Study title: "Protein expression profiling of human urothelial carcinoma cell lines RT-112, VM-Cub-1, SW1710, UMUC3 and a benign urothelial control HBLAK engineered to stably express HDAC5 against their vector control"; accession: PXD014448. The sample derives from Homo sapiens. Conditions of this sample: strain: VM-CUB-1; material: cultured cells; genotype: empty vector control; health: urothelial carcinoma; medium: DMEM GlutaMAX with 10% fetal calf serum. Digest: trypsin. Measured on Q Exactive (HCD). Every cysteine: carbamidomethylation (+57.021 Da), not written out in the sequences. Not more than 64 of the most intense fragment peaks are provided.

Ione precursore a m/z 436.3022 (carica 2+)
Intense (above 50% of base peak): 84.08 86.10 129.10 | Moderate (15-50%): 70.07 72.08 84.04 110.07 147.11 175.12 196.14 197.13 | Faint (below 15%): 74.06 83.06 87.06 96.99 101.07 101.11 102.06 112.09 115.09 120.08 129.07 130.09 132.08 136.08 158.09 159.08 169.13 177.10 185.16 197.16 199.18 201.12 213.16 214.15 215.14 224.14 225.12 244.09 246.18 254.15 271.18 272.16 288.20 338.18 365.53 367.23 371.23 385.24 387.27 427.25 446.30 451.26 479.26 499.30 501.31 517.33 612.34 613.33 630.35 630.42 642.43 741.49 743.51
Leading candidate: KLLASLVK
Certainty: firm
Mass error: -0.4 ppm | Bonds covered: 6 of 7 | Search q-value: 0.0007 | Species: Homo sapiens | Precursor neutral mass: 870.590 Da
Matched peaks: 147.11 is y(1) | 246.18 is y(2) | 446.30 is y(4) | 517.33 is y(5) | 630.42 is y(6) | 743.51 is y(7) | 129.10 is y(1)-18 | 130.09 is y(1)-17 | 215.14 is y(4)-17(2+) | 101.11 is a(1) | 254.15 is internal LAS-18 | 272.16 is internal LAS | 371.23 is internal ASLV | 385.24 is internal LLAS | 72.08 is imm. V | 84.08 is imm. K-17 | 86.10 is imm. L/I